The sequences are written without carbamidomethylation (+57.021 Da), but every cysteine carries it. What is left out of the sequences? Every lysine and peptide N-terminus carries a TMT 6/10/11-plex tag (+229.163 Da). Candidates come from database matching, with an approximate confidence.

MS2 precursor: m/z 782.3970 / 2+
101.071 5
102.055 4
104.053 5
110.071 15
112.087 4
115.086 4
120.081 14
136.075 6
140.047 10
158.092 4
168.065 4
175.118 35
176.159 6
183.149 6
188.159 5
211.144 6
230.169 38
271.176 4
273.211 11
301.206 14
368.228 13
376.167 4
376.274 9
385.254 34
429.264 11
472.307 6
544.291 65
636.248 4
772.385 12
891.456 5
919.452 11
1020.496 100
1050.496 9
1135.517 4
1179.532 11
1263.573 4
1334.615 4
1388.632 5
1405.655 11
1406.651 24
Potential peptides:
* AQDPMFMEPLR - 0.99
Mods: only the fixed ones; Error: +0.4 ppm; Matched intensity: 80%; Source protein: PX domain-containing protein (NEMVEDRAFT_v1g87802, A7RNQ3); Position in protein: 254-264; Observed mass: 1562.779 Da; Order not fixed by the main ion series: P4-M5, P9-L10
Ions assigned: Imm-Q 101.071; Imm-E 102.055; Imm-M 104.053; Imm-R-NH3 112.087; Imm-F 120.081; y1-NH3 158.092; y1 175.118; int(PL-CO) 183.149; int(PL) 211.144; whole tag 230.169; y2-NH3 271.176; a1 273.211; b1 301.206; y3-NH3 368.228; int(PMF) 376.167; y3 385.254; b2 429.264; b3 544.291; int(PMFME) 636.248; b5 772.385; a6 891.456; b6 919.452; y8 1020.496; b7 1050.496; y9 1135.517; b8 1179.532; y10 1263.573

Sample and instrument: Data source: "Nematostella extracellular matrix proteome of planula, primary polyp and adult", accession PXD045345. Organism: Nematostella vectensis. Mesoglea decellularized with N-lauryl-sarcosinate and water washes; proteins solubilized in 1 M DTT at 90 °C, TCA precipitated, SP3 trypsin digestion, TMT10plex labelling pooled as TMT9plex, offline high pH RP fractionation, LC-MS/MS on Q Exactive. Digestion was done with trypsin. The instrument used was Q Exactive.